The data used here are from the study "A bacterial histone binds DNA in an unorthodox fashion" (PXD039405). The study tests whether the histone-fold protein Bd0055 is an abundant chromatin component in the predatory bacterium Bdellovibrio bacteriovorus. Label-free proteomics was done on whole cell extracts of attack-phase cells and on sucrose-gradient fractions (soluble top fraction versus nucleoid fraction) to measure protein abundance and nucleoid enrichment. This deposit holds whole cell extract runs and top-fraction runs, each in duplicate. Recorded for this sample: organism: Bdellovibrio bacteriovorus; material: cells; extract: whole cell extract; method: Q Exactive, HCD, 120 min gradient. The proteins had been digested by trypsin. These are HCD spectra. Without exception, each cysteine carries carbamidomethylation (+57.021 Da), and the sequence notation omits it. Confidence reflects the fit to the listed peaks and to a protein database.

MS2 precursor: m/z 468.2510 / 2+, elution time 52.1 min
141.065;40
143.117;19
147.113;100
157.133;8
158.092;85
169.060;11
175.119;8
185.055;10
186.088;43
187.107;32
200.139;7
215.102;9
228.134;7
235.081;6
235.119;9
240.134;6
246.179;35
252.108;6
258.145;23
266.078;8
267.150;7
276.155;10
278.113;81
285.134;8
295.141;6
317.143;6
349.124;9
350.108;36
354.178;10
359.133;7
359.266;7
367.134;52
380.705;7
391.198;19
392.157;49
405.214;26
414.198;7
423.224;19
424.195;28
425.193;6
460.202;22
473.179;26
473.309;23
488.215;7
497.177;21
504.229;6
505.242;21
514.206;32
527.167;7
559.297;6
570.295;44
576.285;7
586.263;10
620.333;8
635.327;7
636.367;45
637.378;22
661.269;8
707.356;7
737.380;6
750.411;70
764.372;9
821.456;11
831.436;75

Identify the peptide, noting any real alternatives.
NANYNIVK, probability 0.99

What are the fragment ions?
147.11 → y1
246.18 → y2
359.27 → y3
473.31 → y4
636.37 → y5
750.41 → y6
821.46 → y7
186.09 → b2
169.06 → b2-NH3
158.09 → a2
391.20 → internal YNI
392.16 → internal NYN
505.24 → internal NYNI

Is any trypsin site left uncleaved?
Zero.

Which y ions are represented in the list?
y1, y2, y3, y4, y5, y6 and y7.

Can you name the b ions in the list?
b2.